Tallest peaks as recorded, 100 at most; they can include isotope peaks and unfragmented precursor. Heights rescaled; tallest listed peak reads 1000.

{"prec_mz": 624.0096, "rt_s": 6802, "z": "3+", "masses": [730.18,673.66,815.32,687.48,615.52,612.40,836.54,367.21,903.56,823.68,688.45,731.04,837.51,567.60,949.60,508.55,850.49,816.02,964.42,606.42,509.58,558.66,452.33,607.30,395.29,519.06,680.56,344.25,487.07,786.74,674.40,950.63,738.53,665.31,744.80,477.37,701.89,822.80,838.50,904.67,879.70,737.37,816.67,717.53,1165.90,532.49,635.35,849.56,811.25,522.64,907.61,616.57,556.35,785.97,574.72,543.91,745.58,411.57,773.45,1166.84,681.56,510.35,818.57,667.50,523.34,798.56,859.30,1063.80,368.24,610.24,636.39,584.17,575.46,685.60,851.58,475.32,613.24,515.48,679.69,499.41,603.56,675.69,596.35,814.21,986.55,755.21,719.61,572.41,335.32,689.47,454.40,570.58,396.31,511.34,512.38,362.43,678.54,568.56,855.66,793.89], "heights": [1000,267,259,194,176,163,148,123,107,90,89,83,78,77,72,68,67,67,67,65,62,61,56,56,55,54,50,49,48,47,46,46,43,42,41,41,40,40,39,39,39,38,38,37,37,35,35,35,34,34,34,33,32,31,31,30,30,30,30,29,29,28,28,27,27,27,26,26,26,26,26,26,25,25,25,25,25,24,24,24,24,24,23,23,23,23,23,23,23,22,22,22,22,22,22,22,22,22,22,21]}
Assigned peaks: y5 477.37 | a6 612.40 | y13++ 673.66 | y7 687.48 | y7 isotope 688.45 | y14++ 730.18 | y16++ 815.32 | b8-H2O 836.54 | y9 903.56 | y9 isotope 904.67
Proposed peptide: QLGIIDDVISEPLGGAHK[+8.0142]
Match probability: 99%
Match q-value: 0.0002; Protein: Acetyl-coenzyme A carboxylase carboxyl transferase subunit alpha (accA, A6QHN4); Position in protein: 253-270; Protein's organism: Staphylococcus aureus; Neutral mass: 1869.007 Da

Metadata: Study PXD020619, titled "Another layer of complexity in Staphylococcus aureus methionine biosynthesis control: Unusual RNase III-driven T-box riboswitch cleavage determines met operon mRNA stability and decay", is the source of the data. Sampled organism(s): Staphylococcus aureus subsp. aureus str. Newman. The protease used was trypsin. The method of fragmentation was CID. Low-resolution MS/MS; allow 0.5 m/z on fragment masses.